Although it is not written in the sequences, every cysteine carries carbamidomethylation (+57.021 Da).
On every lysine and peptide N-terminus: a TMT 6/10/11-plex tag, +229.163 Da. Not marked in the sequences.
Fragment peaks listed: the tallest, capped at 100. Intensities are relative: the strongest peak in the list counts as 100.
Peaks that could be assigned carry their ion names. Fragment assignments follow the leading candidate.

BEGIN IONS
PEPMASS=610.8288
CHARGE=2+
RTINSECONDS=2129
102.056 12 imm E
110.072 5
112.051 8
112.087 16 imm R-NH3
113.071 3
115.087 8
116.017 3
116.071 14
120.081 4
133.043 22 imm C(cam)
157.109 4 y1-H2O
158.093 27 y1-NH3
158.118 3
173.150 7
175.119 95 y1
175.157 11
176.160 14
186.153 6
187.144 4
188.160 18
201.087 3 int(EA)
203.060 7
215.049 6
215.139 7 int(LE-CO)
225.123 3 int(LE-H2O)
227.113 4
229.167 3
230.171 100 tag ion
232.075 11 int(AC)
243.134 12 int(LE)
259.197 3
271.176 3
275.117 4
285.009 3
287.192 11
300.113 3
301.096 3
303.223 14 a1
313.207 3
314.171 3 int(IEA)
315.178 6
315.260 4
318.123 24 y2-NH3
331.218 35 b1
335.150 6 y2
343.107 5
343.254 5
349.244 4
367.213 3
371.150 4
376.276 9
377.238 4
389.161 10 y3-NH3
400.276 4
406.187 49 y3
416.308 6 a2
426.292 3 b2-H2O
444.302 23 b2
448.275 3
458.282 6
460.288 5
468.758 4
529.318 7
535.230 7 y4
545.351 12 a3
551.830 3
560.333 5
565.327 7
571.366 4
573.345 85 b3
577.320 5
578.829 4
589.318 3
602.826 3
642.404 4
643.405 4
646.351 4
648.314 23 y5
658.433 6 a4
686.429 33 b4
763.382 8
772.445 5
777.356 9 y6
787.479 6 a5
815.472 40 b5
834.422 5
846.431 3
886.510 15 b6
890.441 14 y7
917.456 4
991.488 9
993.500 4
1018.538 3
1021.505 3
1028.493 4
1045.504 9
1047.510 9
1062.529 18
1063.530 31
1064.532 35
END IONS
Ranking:
  TLEIEACR [99%]
Mods: only the fixed ones | Elemental formula: C48[13C]4H90N13[15N]O17S | Calculated mass: 1219.6434 Da | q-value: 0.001 | Protein's organism: Mus musculus | Precursor neutral mass: 1219.643 Da | Stretches of unproven order: none

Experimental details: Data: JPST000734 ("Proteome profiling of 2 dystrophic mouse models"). This sample is of Mus musculus origin. Conditions of this sample: strain: C57BL/6 background; material: tibialis anterior muscle; health: mixed: healthy and Duchenne muscular dystrophy models; time: 16 weeks of age; multiplexed genotypes: wild type, mdx, mdx52 (3 mice each); fraction: IEF fraction 49. The digesting enzyme was trypsin. Fragmentation: HCD; instrument: Q Exactive.